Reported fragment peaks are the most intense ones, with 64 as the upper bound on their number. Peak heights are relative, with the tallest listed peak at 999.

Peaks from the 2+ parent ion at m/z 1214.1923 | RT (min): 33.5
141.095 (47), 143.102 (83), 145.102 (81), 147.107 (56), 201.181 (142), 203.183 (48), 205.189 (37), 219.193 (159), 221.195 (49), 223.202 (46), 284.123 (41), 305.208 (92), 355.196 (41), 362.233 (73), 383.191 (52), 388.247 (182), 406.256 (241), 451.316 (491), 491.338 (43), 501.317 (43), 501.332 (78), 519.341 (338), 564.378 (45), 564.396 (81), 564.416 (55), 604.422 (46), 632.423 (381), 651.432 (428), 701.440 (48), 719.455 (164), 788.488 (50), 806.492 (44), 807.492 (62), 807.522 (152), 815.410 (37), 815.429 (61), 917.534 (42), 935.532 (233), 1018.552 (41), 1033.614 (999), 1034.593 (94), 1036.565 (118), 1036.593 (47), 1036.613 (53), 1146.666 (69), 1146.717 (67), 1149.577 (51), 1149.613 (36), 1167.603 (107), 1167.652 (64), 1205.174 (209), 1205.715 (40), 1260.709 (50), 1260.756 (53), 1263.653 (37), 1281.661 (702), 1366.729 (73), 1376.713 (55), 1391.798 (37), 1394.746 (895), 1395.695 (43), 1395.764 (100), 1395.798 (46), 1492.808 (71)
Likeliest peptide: [+304.2054]-TILSSETMNIPEGVSIK[+304.2054] 0.99
Modified residues: an iTRAQ 8-plex tag on the N-terminus and an iTRAQ 8-plex tag on K17; Formula: C92[13C]14H183N25[15N]2O34S; Monoisotopic mass: 2426.3552 Da; Matched intensity: 73%; Cleavages seen: 14 of 16; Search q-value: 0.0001; Neutral mass: 2426.370 Da; Residues the ladder does not order: P11-E12, G13-V14
Assignments:
284.123,int PEG
383.191,int PEGV
406.256,b1
451.316,y1
501.332,b2-H2O
519.341,b2
564.396,y2
604.422,a3
632.423,b3
651.432,y3
701.440,b4-H2O
719.455,b4
788.488,b5-H2O
806.492,b5
807.522,y5
917.534,b6-H2O
935.532,b6
1033.614,y7
1036.593,b7
1146.717,y8
1149.613,b8-H2O
1167.603,b8
1205.174,precursor-H2O^2
1260.756,y9
1263.653,b9-H2O
1281.661,b9
1376.713,b10-H2O
1391.798,y10
1394.746,b10
1492.808,y11

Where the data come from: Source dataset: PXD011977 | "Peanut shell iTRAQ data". Organism: Arachis hypogaea. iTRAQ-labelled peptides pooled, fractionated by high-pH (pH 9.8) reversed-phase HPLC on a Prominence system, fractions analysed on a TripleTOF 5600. Recorded for this sample: run type: fraction series; material: shell; extract: high-pH reversed-phase peptide fraction; itraq channels: mixed treatment conditions. The digest was prepared with trypsin. The experiment used TripleTOF 5600 as its mass spectrometer.